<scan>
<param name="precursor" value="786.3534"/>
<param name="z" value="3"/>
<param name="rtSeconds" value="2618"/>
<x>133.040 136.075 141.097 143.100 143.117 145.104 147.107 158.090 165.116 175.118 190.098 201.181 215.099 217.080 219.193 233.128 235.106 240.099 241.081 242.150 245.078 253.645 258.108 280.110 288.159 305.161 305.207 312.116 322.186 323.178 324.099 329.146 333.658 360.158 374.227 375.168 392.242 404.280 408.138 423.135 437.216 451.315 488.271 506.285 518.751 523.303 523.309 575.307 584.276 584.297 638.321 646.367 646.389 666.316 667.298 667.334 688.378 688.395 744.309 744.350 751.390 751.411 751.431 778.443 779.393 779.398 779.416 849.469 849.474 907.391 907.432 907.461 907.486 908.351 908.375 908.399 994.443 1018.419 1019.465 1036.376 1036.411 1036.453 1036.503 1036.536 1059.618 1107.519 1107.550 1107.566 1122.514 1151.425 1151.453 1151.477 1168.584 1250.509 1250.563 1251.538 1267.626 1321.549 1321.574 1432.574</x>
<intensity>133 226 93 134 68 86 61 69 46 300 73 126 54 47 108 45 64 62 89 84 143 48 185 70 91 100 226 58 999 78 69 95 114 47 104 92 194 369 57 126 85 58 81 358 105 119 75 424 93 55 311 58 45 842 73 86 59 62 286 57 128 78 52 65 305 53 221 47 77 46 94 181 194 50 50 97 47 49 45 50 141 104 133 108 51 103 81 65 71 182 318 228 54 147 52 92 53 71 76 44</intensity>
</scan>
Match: (itraq8)-SNC(cam)IQEAVDEYC(cam)FDFR (confident, 99%)
PTMs: an iTRAQ 8-plex tag on the N-terminus, carbamidomethylation on C3 and carbamidomethylation on C12; Monoisotopic mass: 2356.0407 Da; Share of listed intensity explained: 47%
Ions assigned: 175.12: y1 +R, 322.19: y2 +F, 437.22: y3 +D, 584.28: y4 +F, 744.31: y5 +C(cam), 1036.41: y7 +EY, 1151.45: y8 +D, 1250.51: y9 +V, 1321.55: y10 +A, 392.24: b1 +(itraq8)-S, 506.29: b2 +N, 666.32: b3 +C(cam), 779.40: b4 +I, 907.46: b5 +Q, 1036.50: b6 +E, 1107.55: b7 +A, 158.09: y1-NH3, 305.16: y2-NH3, 1018.42: y7-H2O, 1432.57: y11-H2O, 488.27: b2-H2O, 1019.47: b6-NH3, 638.32: a3, 217.08: internal DE-CO, 240.10: internal QE-H2O, 242.15: internal IQ, 245.08: internal DE, 258.11: internal QE, 324.10: internal YC(cam), 329.15: internal QEA, 408.14: internal DEY, 136.08: imm(Y)

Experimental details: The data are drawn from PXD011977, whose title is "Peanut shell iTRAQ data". The sample is from Arachis hypogaea. The sample was digested using trypsin. The peptides were measured on TripleTOF 5600.